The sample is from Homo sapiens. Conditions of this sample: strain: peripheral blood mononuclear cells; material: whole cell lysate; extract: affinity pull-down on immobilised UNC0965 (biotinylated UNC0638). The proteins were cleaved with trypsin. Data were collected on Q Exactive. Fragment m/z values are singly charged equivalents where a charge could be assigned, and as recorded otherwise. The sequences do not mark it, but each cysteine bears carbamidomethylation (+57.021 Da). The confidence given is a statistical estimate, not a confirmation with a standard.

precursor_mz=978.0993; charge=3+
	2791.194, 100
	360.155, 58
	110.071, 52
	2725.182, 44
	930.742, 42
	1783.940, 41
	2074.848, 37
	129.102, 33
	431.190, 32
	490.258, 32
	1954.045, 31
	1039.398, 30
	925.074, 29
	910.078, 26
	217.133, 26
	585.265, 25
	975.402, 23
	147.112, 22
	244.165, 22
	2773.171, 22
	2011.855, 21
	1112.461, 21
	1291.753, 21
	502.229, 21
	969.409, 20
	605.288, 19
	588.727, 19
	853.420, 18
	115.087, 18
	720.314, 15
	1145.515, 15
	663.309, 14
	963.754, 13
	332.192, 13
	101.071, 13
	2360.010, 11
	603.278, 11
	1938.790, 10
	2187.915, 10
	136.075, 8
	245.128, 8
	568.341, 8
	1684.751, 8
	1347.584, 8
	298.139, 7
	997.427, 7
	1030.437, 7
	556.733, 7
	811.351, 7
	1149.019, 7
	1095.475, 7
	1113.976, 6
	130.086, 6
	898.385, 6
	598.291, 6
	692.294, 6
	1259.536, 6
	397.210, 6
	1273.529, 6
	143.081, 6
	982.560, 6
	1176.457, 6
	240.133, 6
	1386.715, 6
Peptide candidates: {"[+43.0058]-VPFDAATLHTSTAMAAQHGM[+15.9949]DDDGTGQK": "leaning"}
Peak annotations:
m/z 147.112: y1
m/z 332.192: y3
m/z 490.258: y5
m/z 605.288: y6
m/z 720.314: y7
m/z 1039.398: y10
m/z 1176.457: y11
m/z 588.727: y11 2+
m/z 969.409: y19 2+
m/z 2074.848: y20
m/z 2187.915: y21
m/z 2360.010: y23
m/z 898.385: y26 3+
m/z 930.742: y27 3+
m/z 143.081: b1
m/z 240.133: b2
m/z 502.229: b4
m/z 129.102: y1-H2O
m/z 130.086: y1-NH3
m/z 975.402: y10-CH4SO
m/z 1112.461: y11-CH4SO
m/z 556.733: y11-CH4SO 2+
m/z 2773.171: y27-NH3
m/z 115.087: a1
m/z 360.155: int(PFD)
m/z 431.190: int(PFDA)
m/z 603.278: int(PFDAAT)
m/z 101.071: imm Q
m/z 110.071: imm H